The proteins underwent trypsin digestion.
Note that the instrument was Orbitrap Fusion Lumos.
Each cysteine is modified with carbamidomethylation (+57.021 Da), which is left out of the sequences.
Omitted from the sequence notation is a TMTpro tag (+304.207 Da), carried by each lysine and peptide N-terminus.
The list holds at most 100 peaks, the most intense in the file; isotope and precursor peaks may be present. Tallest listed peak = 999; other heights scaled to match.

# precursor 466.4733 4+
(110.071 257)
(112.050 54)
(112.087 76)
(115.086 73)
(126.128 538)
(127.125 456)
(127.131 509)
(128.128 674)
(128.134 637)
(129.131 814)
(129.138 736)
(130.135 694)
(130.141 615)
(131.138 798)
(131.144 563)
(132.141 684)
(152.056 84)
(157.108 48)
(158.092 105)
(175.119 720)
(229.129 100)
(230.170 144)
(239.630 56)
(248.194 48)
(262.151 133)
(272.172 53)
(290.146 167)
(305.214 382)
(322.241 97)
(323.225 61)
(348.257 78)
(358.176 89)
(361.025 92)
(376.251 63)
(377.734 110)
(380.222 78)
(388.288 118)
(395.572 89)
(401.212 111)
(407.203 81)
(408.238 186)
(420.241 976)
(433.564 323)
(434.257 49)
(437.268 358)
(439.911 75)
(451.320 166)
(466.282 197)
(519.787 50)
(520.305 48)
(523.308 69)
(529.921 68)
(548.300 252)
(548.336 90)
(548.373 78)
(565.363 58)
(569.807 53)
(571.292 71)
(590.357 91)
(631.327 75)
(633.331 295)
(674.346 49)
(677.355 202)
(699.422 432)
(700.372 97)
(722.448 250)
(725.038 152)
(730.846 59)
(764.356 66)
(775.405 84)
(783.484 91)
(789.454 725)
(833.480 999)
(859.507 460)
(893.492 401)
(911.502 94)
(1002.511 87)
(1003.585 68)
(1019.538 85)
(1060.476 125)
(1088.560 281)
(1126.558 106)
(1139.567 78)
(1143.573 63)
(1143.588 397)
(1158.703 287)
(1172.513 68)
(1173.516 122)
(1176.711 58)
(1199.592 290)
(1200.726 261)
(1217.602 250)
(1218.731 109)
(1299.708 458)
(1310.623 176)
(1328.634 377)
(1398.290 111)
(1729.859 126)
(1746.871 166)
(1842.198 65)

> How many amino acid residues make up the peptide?
9 residues in total.

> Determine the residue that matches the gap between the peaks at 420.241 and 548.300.
It works out to 128.059, which fits glutamine (Q) (residue mass 128.059).

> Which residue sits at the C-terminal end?
R = arginine.

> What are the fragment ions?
[(175.119, "y1 +R"), (290.146, "y2 +D"), (722.448, "y3 +K"), (859.507, "y4 +H"), (1019.538, "y5 +C"), (420.241, "b1 +D"), (548.300, "b2 +Q"), (157.108, "y1-H2O"), (158.092, "y1-NH3"), (1002.511, "y5-NH3"), (1088.560, "y6-H3PO4"), (1217.602, "y7-H3PO4"), (520.305, "a2"), (110.071, "immonium H"), (112.087, "immonium R-NH3"), (305.214, "intact tag"), (126.128, "reporter"), (127.125, "reporter"), (127.131, "reporter"), (128.128, "reporter"), (128.134, "reporter"), (129.131, "reporter"), (129.138, "reporter"), (130.135, "reporter"), (130.141, "reporter"), (131.138, "reporter"), (131.144, "reporter"), (132.141, "reporter")]

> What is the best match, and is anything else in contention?
DQES[+79.9663]CHKDR (confidence 99%)

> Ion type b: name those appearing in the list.
b1 and b2.

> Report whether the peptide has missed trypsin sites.
1 skipped, after K7.

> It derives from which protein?
Nuclear speckle splicing regulatory protein 1 (Nsrp1, Q5NCR9), residues 320 to 328.

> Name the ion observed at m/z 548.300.
m/z 548.300 is due to b2, that is, the first 2 residues (DQ), charge 1+.